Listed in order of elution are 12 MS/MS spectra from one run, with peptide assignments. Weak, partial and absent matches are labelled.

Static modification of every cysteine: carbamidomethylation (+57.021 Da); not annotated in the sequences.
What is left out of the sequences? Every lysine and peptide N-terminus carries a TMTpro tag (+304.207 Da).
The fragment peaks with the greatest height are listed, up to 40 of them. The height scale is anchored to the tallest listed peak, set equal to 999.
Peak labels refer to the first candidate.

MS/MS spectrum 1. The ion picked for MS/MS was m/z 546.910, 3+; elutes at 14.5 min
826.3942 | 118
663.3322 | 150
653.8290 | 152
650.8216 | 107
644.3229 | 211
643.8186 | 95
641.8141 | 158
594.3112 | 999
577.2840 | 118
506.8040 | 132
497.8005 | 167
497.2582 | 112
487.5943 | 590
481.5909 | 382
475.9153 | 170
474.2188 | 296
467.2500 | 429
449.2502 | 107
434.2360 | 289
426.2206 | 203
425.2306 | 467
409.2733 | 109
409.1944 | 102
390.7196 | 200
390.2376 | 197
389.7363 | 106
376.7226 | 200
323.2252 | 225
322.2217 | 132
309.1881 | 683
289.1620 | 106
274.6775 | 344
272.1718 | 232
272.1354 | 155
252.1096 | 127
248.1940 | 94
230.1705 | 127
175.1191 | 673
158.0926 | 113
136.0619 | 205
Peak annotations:
175.1191,y(1)
289.1620,y(2)
426.2206,y(3)
497.2582,y(4)
594.3112,y(5)
274.6775,b(2) 2+
158.0926,y(1)-NH3
272.1354,y(2)-NH3
409.1944,y(3)-NH3
577.2840,y(5)-NH3
663.3322,y(6)-H3PO4
826.3942,y(7)-H3PO4
309.1881,b(3)-H3PO4 2+
390.7196,b(4)-H3PO4 2+
474.2188,b(5)-H3PO4 2+
252.1096,int. HN
Sequences that fit:
1) SRS(ph)YS(ph)PAHNR	90%
2) S(ph)RSYS(ph)PAHNR	5%
The doubt is over which residue is modified.
Mods: phosphorylation on S3 and phosphorylation on S5 | Calculated mass: 1637.7037 Da | Neutral mass: 1637.708 Da | Residues whose order the peaks leave open: S1-R2, S3-S5

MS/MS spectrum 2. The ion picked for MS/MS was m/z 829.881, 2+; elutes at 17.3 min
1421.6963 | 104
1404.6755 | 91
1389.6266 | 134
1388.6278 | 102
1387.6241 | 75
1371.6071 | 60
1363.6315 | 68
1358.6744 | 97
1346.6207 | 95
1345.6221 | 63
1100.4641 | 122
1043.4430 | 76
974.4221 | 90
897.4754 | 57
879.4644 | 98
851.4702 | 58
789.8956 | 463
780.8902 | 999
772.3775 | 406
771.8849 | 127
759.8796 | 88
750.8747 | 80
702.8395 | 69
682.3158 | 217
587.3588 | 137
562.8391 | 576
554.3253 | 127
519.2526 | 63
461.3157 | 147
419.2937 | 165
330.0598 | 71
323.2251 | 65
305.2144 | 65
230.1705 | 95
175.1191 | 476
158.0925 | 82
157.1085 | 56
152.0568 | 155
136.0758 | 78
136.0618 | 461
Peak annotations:
175.1191,y(1)
519.2526,y(4)
682.3158,y(5)
974.4221,y(7)
461.3157,b(1)
157.1085,y(1)-H2O
158.0925,y(1)-NH3
1043.4430,y(8)-H3PO4
1100.4641,y(9)-H3PO4
587.3588,b(3)-H3PO4
879.4644,b(5)-H3PO4
780.8902,precursor-H3PO4 2+
136.0758,Y immonium
305.2144,tag ion
Sequences that fit:
1) RGS(ph)YEYSQER	99%
Mods: phosphorylation on S3 | Calculated mass: 1657.7422 Da | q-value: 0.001 | Neutral mass: 1657.747 Da | Residues whose order the peaks leave open: G2-S3, Y4-E5, S7-E9

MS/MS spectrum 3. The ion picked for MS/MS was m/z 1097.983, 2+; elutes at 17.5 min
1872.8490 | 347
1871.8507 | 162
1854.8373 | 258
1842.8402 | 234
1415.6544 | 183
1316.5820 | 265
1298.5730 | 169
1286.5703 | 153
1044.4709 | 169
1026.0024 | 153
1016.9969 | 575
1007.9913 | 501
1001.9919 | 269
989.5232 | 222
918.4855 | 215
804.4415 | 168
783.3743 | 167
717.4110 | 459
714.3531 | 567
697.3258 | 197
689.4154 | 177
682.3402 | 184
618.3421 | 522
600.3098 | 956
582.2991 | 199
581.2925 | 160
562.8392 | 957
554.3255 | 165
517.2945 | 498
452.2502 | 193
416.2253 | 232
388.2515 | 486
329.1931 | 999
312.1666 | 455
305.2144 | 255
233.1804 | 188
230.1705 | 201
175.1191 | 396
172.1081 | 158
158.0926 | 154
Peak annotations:
175.1191,y(1)
329.1931,y(3)
416.2253,y(4)
600.3098,y(6)
714.3531,y(7)
452.2502,b(1)
581.2925,b(2)
682.3402,b(3)
158.0926,y(1)-NH3
312.1666,y(3)-NH3
582.2991,y(6)-H2O
697.3258,y(7)-NH3
783.3743,y(8)-H3PO4
1044.4709,y(11)-H3PO4
1316.5820,y(14)-H3PO4
1415.6544,y(15)-H3PO4
517.2945,b(2)-CH4SO
618.3421,b(3)-CH4SO
717.4110,b(4)-CH4SO
804.4415,b(5)-CH4SO
918.4855,b(6)-CH4SO
989.5232,b(7)-CH4SO
305.2144,tag ion
Sequences that fit:
1) M(ox)ETVSNASSSS(ph)NPSSPGR	85%
Mods: oxidation on M1 and phosphorylation on S11 | Calculated mass: 2193.9534 Da | Neutral mass: 2193.951 Da | Residues whose order the peaks leave open: V4-S11, P13-S14, P16-G17

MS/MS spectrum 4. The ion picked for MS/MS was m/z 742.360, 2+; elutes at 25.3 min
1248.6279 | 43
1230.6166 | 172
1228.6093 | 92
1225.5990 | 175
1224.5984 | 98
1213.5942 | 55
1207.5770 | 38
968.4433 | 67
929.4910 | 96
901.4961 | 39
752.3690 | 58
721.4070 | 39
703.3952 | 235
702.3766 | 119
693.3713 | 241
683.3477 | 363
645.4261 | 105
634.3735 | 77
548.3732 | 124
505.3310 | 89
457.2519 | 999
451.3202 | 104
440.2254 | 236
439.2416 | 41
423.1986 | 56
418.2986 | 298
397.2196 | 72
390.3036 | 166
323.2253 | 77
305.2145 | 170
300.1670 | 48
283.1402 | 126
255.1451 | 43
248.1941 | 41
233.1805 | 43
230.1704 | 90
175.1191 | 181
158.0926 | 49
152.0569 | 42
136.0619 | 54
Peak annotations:
175.1191,y(1)
457.2519,y(4)
683.3477,y(6)
418.2986,b(1)
505.3310,b(2)
634.3735,b(3)
158.0926,y(1)-NH3
439.2416,y(4)-H2O
440.2254,y(4)-NH3
752.3690,y(7)-H3PO4
968.4433,y(9)-H3PO4
703.3952,b(4)-H3PO4
929.4910,b(6)-H3PO4
390.3036,a(1)
693.3713,precursor-H3PO4 2+
283.1402,int. PGQ
305.2145,tag ion
Sequences that fit:
1) ISES(ph)PEPGQR	99%
Mods: phosphorylation on S4 | Calculated mass: 1482.7040 Da | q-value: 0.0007 | Neutral mass: 1482.705 Da | Residues whose order the peaks leave open: P5-E6, P7-Q9

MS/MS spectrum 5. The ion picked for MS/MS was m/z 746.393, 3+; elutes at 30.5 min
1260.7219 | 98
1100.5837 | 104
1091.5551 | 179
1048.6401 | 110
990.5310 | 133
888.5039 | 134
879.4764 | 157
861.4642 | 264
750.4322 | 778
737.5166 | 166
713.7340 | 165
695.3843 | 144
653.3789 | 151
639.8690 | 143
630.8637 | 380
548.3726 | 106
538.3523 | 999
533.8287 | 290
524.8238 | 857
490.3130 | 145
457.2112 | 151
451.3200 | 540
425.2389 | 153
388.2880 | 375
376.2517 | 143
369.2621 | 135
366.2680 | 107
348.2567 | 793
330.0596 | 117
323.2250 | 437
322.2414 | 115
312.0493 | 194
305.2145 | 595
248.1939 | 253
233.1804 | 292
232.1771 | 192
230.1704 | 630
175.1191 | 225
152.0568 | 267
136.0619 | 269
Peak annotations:
451.3200,y(1)
538.3523,y(2)
653.3789,y(3)
750.4322,y(4)
879.4764,y(5)
1091.5551,y(7)
737.5166,b(1)
369.2621,b(1) 2+
490.3130,b(4) 2+
861.4642,y(5)-H2O
1048.6401,b(5)-H3PO4
524.8238,b(5)-H3PO4 2+
1260.7219,b(7)-H3PO4
630.8637,b(7)-H3PO4 2+
695.3843,b(8)-H3PO4 2+
713.7340,precursor-H3PO4 3+
305.2145,tag ion
Sequences that fit:
1) KQGGS(ph)PDEPDSK	99%
Mods: phosphorylation on S5 | Calculated mass: 2236.1558 Da | Neutral mass: 2236.157 Da | Residues whose order the peaks leave open: Q2-G4, P6-D7

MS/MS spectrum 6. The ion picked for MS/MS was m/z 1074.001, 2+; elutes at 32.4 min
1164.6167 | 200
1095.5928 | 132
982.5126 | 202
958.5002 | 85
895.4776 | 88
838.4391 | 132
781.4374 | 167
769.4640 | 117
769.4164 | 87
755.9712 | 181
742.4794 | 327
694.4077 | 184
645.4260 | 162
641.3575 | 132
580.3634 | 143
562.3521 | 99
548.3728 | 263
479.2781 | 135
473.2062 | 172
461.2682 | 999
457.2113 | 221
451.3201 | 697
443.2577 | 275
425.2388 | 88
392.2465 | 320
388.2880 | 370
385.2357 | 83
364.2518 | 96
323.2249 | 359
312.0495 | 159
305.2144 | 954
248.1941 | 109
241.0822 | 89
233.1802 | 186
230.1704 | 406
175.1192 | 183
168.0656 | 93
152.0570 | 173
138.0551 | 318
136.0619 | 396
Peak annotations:
451.3201,y(1)
580.3634,y(2)
694.4077,y(3)
781.4374,y(4)
895.4776,y(5)
982.5126,y(6)
1095.5928,y(7)
392.2465,b(1)
479.2781,b(2)
562.3521,y(2)-H2O
1164.6167,y(8)-H3PO4
461.2682,b(2)-H2O
364.2518,a(1)
305.2144,tag ion
Sequences that fit:
1) SSPT(ph)QS(ph)LSNSNEK	55%
2) SS(ph)PTQS(ph)LSNSNEK	40%
The doubt is over which residue is modified.
Neutral mass: 2145.987 Da

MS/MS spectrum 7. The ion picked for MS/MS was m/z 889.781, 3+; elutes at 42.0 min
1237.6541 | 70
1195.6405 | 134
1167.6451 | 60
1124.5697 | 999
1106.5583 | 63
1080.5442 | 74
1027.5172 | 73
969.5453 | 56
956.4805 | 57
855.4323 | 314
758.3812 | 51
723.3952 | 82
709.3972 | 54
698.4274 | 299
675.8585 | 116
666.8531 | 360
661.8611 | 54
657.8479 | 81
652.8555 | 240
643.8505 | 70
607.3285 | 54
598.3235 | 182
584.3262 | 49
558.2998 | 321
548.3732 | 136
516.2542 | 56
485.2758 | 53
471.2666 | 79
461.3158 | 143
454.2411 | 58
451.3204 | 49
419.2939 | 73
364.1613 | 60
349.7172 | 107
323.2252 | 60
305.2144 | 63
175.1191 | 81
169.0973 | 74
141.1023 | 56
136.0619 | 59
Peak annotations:
175.1191,y(1)
471.2666,y(4)
558.2998,y(5)
758.3812,y(7)
855.4323,y(8)
956.4805,y(9)
1027.5172,y(10)
1124.5697,y(11)
1237.6541,y(12)
461.3158,b(1)
454.2411,y(4)-NH3
1106.5583,y(11)-H2O
698.4274,b(4)-H3PO4
349.7172,b(4)-H3PO4 2+
969.5453,b(7)-H3PO4
485.2758,b(7)-H3PO4 2+
1195.6405,b(9)-H3PO4
598.3235,b(9)-H3PO4 2+
666.8531,b(10)-H3PO4 2+
723.3952,b(11)-H3PO4 2+
141.1023,int. PA-CO
169.0973,int. PA
364.1613,int. PEH
305.2144,tag ion
Sequences that fit:
1) RPAS(ph)PSSPEHLPATPAESPAQR	95%
Mods: phosphorylation on S4 | Calculated mass: 2666.3138 Da | Neutral mass: 2666.321 Da | Residues whose order the peaks leave open: P2-H10, A16-E17, P19-Q21

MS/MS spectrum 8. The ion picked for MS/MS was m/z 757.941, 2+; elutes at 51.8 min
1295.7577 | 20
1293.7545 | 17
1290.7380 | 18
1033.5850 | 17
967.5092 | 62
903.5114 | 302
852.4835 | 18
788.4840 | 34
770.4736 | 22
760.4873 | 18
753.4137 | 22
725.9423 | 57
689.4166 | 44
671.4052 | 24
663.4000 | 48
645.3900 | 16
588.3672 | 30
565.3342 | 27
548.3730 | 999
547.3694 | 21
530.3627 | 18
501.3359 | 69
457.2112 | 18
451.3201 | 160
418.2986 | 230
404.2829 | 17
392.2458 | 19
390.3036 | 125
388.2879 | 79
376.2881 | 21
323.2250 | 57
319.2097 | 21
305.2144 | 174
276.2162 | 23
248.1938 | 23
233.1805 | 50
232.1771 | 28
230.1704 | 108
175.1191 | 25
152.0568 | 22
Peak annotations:
451.3201,y(1)
548.3730,y(2)
663.4000,y(3)
418.2986,b(1)
565.3342,b(2)
753.4137,b(4)
852.4835,b(5)
967.5092,b(6)
530.3627,y(2)-H2O
645.3900,y(3)-H2O
1033.5850,y(7)-CH4SO
501.3359,b(2)-CH4SO
588.3672,b(3)-CH4SO
689.4166,b(4)-CH4SO
788.4840,b(5)-CH4SO
903.5114,b(6)-CH4SO
390.3036,a(1)
725.9423,precursor-CH4SO 2+
305.2144,tag ion
Sequences that fit:
1) LM(ox)STVDPK	99%
Mods: oxidation on M2 | Calculated mass: 1513.8671 Da | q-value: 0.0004 | Neutral mass: 1513.867 Da | Residues whose order the peaks leave open: S3-T4

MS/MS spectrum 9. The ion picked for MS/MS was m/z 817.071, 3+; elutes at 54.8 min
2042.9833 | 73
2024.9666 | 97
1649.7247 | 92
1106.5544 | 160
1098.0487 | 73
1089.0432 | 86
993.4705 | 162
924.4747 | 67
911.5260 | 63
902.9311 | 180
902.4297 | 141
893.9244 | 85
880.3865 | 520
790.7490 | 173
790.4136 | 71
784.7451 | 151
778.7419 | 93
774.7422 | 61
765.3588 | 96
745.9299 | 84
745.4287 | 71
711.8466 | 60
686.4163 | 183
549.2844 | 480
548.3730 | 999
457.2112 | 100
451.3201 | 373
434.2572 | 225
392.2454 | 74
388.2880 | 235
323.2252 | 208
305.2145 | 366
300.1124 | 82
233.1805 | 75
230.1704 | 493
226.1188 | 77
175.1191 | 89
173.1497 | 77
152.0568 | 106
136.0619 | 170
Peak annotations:
451.3201,y(1)
548.3730,y(2)
434.2572,b(1)
549.2844,b(2)
765.3588,b(4)
880.3865,b(5)
993.4705,b(6)
1106.5544,b(7)
711.8466,b(9) 2+
902.4297,b(13)-H3PO4 2+
226.1188,int. PQ
305.2145,tag ion
902.9311,b(13)-H3PO4 2+ isotope
Sequences that fit:
1) EDSEDLLCRPQSS(ph)PK	85%
2) EDSEDLLCRPQS(ph)SPK	10%
The doubt is over which residue is modified.
Mods: phosphorylation on S13 | Calculated mass: 2448.1853 Da | Neutral mass: 2448.191 Da | Residues whose order the peaks leave open: S3-E4, C8-R9, P10-S13

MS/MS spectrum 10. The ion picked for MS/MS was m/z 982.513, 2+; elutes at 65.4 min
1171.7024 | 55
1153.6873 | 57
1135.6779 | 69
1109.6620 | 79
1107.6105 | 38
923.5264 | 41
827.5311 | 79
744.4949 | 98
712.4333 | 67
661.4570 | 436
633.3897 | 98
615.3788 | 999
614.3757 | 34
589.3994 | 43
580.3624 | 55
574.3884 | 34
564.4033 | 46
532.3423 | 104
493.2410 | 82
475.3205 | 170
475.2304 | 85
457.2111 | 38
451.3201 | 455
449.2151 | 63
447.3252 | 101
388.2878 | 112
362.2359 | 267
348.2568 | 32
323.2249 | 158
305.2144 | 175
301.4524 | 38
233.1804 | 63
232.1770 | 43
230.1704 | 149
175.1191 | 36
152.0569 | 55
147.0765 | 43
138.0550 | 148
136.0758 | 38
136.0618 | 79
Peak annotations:
451.3201,y(1)
564.4033,y(2)
661.4570,y(3)
362.2359,b(1)
475.3205,b(2)
532.3423,b(3)
744.4949,y(4)-H3PO4
1153.6873,y(8)-H3PO4
615.3788,b(4)-H3PO4
712.4333,b(5)-H3PO4
923.5264,b(7)-H3PO4
447.3252,a(2)
305.2144,tag ion
Sequences that fit:
1) GIGT(ph)PPNTT(ph)PIK	95%
Mods: phosphorylation on T4 and phosphorylation on T9 | Calculated mass: 1963.0078 Da | Neutral mass: 1963.011 Da | Residues whose order the peaks leave open: T4-T9

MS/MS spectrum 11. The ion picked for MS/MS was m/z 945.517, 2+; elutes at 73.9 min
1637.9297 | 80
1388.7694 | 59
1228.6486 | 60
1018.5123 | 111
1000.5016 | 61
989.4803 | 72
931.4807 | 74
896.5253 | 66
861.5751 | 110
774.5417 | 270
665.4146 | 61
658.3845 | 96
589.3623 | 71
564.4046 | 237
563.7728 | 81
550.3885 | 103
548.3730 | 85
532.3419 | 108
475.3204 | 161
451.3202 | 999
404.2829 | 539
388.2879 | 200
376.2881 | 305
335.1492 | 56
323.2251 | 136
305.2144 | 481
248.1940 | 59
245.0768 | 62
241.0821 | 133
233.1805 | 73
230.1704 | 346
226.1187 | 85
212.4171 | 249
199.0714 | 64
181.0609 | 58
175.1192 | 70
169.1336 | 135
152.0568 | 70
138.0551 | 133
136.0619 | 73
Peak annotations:
451.3202,y(1)
564.4046,y(2)
774.5417,y(4)
861.5751,y(5)
404.2829,b(1)
475.3204,b(2)
532.3419,b(3)
589.3623,b(4)
1388.7694,y(12)-H3PO4
658.3845,b(5)-H3PO4
931.4807,b(8)-H3PO4
1018.5123,b(9)-H3PO4
1228.6486,b(11)-H3PO4
376.2881,a(1)
896.5253,precursor-H3PO4 2+
305.2144,tag ion
Sequences that fit:
1) VAGGS(ph)GSESPLLK	65%
2) VAGGSGS(ph)ESPLLK	30%
The doubt is over which residue is modified.
Neutral mass: 1889.019 Da

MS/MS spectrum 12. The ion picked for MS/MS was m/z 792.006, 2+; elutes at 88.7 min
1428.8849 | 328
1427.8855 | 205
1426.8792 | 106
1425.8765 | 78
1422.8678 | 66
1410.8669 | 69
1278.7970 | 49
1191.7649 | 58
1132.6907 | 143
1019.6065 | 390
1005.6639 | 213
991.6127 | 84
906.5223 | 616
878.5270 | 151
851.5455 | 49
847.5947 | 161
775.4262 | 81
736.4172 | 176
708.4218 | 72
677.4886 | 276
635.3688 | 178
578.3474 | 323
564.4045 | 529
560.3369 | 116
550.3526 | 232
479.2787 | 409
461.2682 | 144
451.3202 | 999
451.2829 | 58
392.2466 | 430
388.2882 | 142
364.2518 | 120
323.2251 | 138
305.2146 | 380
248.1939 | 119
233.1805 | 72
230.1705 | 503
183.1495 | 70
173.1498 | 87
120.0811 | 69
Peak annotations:
451.3202,y(1)
564.4045,y(2)
677.4886,y(3)
847.5947,y(5)
1005.6639,y(7)
1191.7649,y(9)
392.2466,b(1)
479.2787,b(2)
578.3474,b(3)
635.3688,b(4)
736.4172,b(5)
906.5223,b(7)
1019.6065,b(8)
1132.6907,b(9)
461.2682,b(2)-H2O
560.3369,b(3)-H2O
775.4262,b(6)-H2O
364.2518,a(1)
451.2829,a(2)
550.3526,a(3)
708.4218,a(5)
878.5270,a(7)
991.6127,a(8)
305.2146,tag ion
Sequences that fit:
1) SSVGTGLLLK	99%
Mods: only the fixed ones | Calculated mass: 1581.9951 Da | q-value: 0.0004 | Neutral mass: 1581.997 Da | Residues whose order the peaks leave open: G6-L7

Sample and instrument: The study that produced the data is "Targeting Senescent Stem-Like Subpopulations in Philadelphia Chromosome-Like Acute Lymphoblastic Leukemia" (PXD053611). In terms of species, the sample is from Mus musculus. Recorded for this sample: run type: fraction series; material: leukemia cells from xenograft; health: CRLF2-rearranged Ph-like B-cell acute lymphoblastic leukemia; treatment: ruxolitinib in vivo; extract: TiO2 phosphopeptide enrichment; mixed channels: ruxolitinib 0, 3, 7, 28, 56 days in two xenograft models; fraction: 17. Peptides were produced with trypsin as the protease. Fragmentation: HCD; instrument: Q Exactive HF.